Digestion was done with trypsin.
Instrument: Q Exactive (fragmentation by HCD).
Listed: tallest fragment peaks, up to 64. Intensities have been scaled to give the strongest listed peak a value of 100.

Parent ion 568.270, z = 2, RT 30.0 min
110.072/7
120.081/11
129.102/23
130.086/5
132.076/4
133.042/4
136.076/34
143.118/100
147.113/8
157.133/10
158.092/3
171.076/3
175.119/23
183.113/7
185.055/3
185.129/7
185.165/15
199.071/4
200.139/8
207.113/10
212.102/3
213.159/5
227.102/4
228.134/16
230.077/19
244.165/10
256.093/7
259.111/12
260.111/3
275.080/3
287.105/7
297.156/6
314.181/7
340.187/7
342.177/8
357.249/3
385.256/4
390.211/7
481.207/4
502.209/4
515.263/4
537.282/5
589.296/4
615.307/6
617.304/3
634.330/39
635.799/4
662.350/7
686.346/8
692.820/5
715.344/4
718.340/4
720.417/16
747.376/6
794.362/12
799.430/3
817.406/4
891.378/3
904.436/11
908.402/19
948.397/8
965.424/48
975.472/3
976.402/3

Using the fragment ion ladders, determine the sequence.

From precursor m/z 568.270 and charge 2+, the neutral mass comes to 1134.525 Da.

y series | from C-terminus | start H2O + H+ (19.018):
y1 175.119: +156.101 = R
y3 390.211: +215.092 = possibly N + T, or Q + S (order not shown)
y4 537.282: +147.071 = F
y5 634.330: +97.048 = P
y6 794.362: +160.032 = C(+57.02)
y7 908.402: +114.040 = N
y8 965.424: +57.022 = G
Delta mass, final y ion to intact peptide (MH+): 170.11 = L/I with the terminal +57.02

b series, N-terminal end first, starting from the mass of a proton (1.007):
b2 228.134: +227.127 = possibly A + R, or L/I + N, or Q + V (order not shown)
b3 342.177: +114.043 = N
b4 502.209: +160.032 = C(+57.02)

What the steps support is [Carbamidomethyl]-LGNC[Carbamidomethyl]PF<215.092>R; they leave the rest open. L is written for L/I.

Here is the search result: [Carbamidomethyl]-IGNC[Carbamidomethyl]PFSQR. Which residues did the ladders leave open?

SQ accounts for the 215.092 gap (calc. 215.091).
Calculated mass 1134.524 Da; observed 1134.525 Da.

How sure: 85%
Fragment matches:
a1 143.118
y8 965.424
y5 634.330
y1 175.119
y7 908.402
b2 228.134
y6 794.362
immonium F 120.081
y8-NH3 948.397
a2 200.139
b3 342.177
a3 314.181
y3 390.211
y4 537.282
b4 502.209
immonium C(cam) 133.042
y5-NH3 617.304
y1-NH3 158.092
y7-NH3 891.378
internal-NC[Carbamidomethyl] 275.080